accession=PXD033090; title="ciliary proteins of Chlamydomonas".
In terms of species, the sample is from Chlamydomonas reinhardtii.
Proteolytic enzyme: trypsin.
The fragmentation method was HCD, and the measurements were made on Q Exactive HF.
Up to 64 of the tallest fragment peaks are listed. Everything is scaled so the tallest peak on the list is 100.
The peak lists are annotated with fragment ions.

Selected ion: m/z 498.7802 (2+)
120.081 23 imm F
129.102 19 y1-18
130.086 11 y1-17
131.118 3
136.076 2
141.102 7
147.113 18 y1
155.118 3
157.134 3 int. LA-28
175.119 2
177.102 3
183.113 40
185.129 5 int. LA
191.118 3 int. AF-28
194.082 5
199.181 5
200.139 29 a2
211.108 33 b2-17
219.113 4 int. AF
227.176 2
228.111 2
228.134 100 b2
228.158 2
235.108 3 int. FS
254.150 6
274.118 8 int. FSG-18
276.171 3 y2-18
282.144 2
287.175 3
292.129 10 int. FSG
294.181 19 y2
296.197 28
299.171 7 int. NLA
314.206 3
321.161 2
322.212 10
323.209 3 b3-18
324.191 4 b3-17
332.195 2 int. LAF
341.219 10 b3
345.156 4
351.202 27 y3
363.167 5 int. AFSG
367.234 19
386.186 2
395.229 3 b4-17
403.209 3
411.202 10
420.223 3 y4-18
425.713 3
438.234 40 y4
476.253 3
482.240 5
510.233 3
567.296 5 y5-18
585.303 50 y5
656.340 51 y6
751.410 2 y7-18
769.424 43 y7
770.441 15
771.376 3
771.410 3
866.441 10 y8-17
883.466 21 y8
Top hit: LNLAFSGFK, 99%
Mods: none
Calculated mass: 995.5440 Da
Intensity explained: 74%
Bonds covered: 8 of 8
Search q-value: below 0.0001